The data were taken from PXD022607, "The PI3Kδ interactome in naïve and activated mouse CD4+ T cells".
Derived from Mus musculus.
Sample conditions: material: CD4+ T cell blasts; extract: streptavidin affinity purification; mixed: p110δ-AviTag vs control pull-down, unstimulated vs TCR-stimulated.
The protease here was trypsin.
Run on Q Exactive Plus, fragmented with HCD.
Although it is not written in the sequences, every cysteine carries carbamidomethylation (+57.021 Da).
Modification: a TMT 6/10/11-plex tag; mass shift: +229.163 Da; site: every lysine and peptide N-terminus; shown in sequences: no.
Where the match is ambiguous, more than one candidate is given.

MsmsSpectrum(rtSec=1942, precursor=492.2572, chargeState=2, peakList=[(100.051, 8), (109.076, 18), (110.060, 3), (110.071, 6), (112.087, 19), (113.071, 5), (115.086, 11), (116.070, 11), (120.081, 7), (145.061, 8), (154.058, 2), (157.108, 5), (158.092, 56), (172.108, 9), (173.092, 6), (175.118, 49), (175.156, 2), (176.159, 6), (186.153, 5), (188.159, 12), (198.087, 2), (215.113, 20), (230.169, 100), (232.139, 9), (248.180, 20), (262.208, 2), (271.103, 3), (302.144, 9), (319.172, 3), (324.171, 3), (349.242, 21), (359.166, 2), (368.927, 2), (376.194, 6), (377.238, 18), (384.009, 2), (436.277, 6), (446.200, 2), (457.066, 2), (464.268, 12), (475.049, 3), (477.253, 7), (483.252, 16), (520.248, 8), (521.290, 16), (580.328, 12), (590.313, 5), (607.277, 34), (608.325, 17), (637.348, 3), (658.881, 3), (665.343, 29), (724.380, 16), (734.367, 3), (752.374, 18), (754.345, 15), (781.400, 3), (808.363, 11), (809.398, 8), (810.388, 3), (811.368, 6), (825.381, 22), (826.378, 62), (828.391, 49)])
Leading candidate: FSGSGSGR
Chance of being right: 0.99
Modified residues: only the fixed ones; Calculated mass: 982.5035 Da; Intensity explained: 63%; Cleavages seen: 7 of 7; Neutral mass: 982.500 Da; Stretches of unproven order: none
Fragment matches: 112.09 is imm. R-NH3 | 120.08 is imm. F | 145.06 is internal SG | 157.11 is y1-H2O | 158.09 is y1-NH3 | 175.12 is y1 | 215.11 is y2-NH3 | 230.17 is cleaved tag | 232.14 is y2 | 302.14 is y3-NH3 | 319.17 is y3 | 349.24 is a1 | 359.17 is y4-NH3 | 376.19 is y4 | 377.24 is b1 | 436.28 is a2 | 446.20 is y5-NH3 | 464.27 is b2 | 483.25 is p-H2O 2+ | 520.25 is y6 | 521.29 is b3 | 580.33 is a4 | 590.31 is b4-H2O | 607.28 is y7 | 608.33 is b4 | 637.35 is a5 | 665.34 is b5 | 724.38 is a6 | 734.37 is b6-H2O | 752.37 is b6 | 781.40 is a7 | 809.40 is b7